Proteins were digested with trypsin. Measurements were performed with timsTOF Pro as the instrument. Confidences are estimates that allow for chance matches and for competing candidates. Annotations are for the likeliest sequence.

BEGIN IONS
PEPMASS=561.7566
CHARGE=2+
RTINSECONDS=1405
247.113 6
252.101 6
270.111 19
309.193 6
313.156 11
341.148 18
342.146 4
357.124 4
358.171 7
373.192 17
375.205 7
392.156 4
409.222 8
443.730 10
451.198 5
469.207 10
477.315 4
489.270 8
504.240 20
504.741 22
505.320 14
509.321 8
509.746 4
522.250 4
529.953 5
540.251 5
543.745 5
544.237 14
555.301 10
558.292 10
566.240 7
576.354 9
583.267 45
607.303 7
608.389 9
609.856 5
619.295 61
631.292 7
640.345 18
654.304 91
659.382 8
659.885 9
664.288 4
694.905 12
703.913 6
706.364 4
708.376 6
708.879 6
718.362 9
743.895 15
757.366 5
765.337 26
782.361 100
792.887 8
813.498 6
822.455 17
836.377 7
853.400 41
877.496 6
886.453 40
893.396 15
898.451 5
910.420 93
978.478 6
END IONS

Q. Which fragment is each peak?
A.
252.101: b3-H2O
270.111: b3
341.148: b4
409.222: y3
451.198: b5-H2O
469.207: b5
504.240: y9^2
504.741: y9^2 M+1
540.251: b6
566.240: y4-NH3
583.267: y4
654.304: y5
765.337: y6-NH3
782.361: y6
836.377: y7-NH3
853.400: y7
893.396: y8-NH3
910.420: y8

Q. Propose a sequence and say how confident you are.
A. DPGAQAC(pam)FSR
Certainty: 0.99

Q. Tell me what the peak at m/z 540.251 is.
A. m/z 540.251 corresponds to b6, i.e. the first 6 residues (DPGAQA), charge 1+.